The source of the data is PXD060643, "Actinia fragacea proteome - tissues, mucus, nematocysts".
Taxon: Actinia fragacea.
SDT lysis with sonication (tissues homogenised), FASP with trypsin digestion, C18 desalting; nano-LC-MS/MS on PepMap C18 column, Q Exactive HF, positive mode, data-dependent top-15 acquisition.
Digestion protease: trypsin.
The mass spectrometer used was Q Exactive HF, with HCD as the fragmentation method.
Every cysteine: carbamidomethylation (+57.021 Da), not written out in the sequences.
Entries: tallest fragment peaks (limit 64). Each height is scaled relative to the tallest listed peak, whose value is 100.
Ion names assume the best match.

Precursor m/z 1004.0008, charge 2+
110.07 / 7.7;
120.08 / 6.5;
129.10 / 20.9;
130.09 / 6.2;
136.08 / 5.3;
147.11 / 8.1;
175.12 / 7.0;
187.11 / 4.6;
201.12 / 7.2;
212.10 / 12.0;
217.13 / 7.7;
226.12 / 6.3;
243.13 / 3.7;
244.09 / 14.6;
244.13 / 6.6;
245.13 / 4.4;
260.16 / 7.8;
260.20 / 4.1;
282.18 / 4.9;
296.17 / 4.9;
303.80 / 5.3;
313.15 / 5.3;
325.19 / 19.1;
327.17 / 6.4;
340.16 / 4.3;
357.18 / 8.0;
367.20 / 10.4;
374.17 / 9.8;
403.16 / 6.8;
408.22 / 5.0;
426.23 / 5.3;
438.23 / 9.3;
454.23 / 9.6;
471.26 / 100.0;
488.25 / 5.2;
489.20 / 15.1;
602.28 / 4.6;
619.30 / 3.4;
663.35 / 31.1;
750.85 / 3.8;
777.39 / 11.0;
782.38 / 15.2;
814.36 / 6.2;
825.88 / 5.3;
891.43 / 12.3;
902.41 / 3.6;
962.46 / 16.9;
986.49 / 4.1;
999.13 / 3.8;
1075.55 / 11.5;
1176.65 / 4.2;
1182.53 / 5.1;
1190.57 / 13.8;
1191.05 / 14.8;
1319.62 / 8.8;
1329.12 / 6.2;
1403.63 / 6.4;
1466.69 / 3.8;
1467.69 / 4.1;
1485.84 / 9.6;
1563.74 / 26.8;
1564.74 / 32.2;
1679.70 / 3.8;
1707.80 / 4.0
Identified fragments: 147.11: y1 +K | 367.20: y3 +GY | 438.23: y4 +A | 663.35: y6 +PQ | 777.39: y7 +N | 891.43: y8 +N | 962.46: y9 +A | 1075.55: y10 +L | 1190.57: y11 +D | 1319.62: y12 +E | 1466.69: y13 +F | 1563.74: y14 +P | 782.38: y14^2 | 825.88: y15^2 +S | 1707.80: y16 +G | 201.12: b2 +IS | 129.10: y1-H2O | 130.09: y1-NH3 | 282.18: b3-H2O | 426.23: b5-H2O | 226.12: internal-SVG-H2O | 244.13: internal-SVG | 340.16: internal-NPQ | 374.17: internal-PFE | 489.20: internal-PFED | 602.28: internal-PFEDL | 120.08: imm. F | 136.08: imm. Y | 1467.69: y13 M+1 | 1564.74: y14 M+1
Candidate: ISVGSPFEDLANNPQAGYK, 0.99
Mods: none
Theoretical neutral mass: 2005.9745 Da
Bonds covered: 15 of 18
Protein: Alanine--tRNA ligase (LOC116300691, A0A6P8IFK1)
Residues whose order the peaks leave open: I1-S2, P14-Q15, G17-Y18